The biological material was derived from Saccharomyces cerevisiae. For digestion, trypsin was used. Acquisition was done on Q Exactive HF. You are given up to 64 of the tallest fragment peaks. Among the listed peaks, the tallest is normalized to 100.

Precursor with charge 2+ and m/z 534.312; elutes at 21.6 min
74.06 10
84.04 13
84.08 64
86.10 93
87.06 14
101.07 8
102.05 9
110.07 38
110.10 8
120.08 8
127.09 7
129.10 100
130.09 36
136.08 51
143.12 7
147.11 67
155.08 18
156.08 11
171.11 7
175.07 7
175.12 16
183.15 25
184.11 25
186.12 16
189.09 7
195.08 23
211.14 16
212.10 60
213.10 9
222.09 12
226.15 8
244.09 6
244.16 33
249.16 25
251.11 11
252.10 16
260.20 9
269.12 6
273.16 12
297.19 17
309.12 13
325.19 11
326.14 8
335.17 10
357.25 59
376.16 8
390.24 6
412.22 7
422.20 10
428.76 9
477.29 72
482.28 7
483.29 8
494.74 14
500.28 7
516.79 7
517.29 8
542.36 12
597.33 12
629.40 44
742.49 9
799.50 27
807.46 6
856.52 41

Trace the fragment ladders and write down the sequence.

Given a precursor m/z of 534.312 and a charge of 2+, the neutral mass equals 1066.609 Da.

y ladder from the C-terminus, baseline water + proton = 19.018:
y1 147.11: +128.09 = K
y2 260.20: +113.09 = L/I
y3 357.25: +97.05 = P
y5 542.36: +185.11 = possibly G + K
y6 629.40: +87.04 = S
y7 742.49: +113.09 = L/I
y8 799.50: +57.01 = G
y9 856.52: +57.02 = G
Remainder from the last y ion to MH+: 211.10 = possibly N + P

b fragments, read from the N-terminus, starting with one proton (1.007):
b2 212.10: +211.09 = possibly N + P
b3 269.12: +57.02 = G
b4 326.14: +57.02 = G

What the steps support is [211.09]GGLS[185.11]PLK; they leave the rest open. Leu and Ile weigh the same, so both are written L.

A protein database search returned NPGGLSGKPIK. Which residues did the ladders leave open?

211.09: NP, 211.096 by calculation
185.11: GK, 185.116 by calculation
Whole peptide: calculated 1066.613 Da, measured 1066.609.

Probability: 0.99
Identified fragments: [(84.08, "immonium K-NH3"), (86.10, "immonium L/I"), (87.06, "a1"), (127.09, "int(PG-CO)"), (129.10, "y1-H2O"), (130.09, "y1-NH3"), (143.12, "int(GL-CO)"), (147.11, "y1"), (155.08, "int(PG)"), (171.11, "int(GL)"), (183.15, "int(PI-CO)"), (184.11, "a2"), (186.12, "int(GK)"), (195.08, "b2-NH3"), (211.14, "int(PI)"), (212.10, "b2"), (226.15, "int(KP)"), (251.11, "b3-H2O"), (252.10, "b3-NH3"), (260.20, "y2"), (269.12, "b3"), (273.16, "int(SGK)"), (309.12, "b4-NH3"), (325.19, "int(PGGL)"), (326.14, "b4"), (357.25, "y3"), (412.22, "int(PGGLS)"), (422.20, "b5-NH3"), (428.76, "y9(2+)"), (477.29, "y10(2+)"), (542.36, "y5"), (629.40, "y6"), (742.49, "y7"), (799.50, "y8"), (856.52, "y9")]